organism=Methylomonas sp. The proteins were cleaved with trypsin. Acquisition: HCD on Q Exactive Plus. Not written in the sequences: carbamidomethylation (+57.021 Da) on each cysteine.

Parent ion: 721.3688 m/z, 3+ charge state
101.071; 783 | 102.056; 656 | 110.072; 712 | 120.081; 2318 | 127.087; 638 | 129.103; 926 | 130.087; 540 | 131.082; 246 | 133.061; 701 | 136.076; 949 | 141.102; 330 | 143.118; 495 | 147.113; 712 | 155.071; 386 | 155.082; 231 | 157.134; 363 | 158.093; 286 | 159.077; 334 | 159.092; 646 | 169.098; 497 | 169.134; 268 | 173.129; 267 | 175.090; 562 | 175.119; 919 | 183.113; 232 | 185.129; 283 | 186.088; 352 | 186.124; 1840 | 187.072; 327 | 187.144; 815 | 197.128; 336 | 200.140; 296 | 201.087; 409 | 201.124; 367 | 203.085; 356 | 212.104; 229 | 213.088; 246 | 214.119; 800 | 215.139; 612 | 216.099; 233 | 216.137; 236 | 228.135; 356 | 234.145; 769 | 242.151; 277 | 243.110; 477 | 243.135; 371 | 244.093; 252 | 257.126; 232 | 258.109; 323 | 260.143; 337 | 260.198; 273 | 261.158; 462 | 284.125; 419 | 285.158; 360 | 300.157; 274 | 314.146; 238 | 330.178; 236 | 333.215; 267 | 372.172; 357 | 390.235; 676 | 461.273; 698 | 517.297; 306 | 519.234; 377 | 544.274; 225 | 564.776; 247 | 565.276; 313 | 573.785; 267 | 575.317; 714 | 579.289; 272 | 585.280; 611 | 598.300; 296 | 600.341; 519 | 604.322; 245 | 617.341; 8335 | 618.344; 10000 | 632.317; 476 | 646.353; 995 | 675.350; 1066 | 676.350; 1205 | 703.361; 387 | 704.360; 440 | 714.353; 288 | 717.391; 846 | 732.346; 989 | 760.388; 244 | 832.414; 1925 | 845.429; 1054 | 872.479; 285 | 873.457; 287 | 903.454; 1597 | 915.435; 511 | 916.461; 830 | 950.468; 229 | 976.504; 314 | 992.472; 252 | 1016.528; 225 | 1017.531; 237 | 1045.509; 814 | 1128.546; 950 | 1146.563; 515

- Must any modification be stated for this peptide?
  None to report.

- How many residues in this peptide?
  Peptide length = 21 residues.

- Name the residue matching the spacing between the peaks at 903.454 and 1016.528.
  Measured gap 113.074 versus residue mass 113.084: a match to leucine or isoleucine (L/I).

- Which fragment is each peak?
  * 102.056 = immonium E
* 110.072 = immonium H
* 120.081 = immonium F
* 129.103 = y1-H2O
* 130.087 = y1-NH3
* 136.076 = immonium Y
* 147.113 = y1
* 186.124 = a2
* 214.119 = b2
* 216.137 = y2-H2O
* 228.135 = int. AGV
* 234.145 = y2
* 243.110 = int. NAG
* 257.126 = int. AAN
* 258.109 = int. ADA
* 285.158 = b3
* 300.157 = int. LAD
* 314.146 = int. ANAG
* 333.215 = y3
* 390.235 = y4
* 461.273 = y5
* 519.234 = int. AYHF
* 564.776 = b10-H2O 2+
* 565.276 = b10-NH3 2+
* 573.785 = b10 2+
* 575.317 = y6
* 585.280 = b5
* 646.353 = y7
* 714.353 = b13-H2O 2+
* 717.391 = y8
* 732.346 = b6
* 832.414 = y9
* 845.429 = b7
* 903.454 = y10
* 915.435 = b18 2+
* 916.461 = b8
* 1016.528 = y11
* 1017.531 = y11 isotope
* 1045.509 = b9
* 1128.546 = b10-H2O
* 1146.563 = b10

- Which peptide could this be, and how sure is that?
  NVAYHFIAETLADAANAGVSK
P(correct): 99%

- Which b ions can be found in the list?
  b2, b3, b5, b6, b7, b8, b9, b10 and b18.

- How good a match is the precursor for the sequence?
  Compared with the calculated m/z (721.3674), the error amounts to +1.9 ppm.

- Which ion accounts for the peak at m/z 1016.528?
  m/z 1016.528 corresponds to y11, i.e. the last 11 residues (LADAANAGVSK), charge 1+.

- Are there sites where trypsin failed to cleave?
  It has none.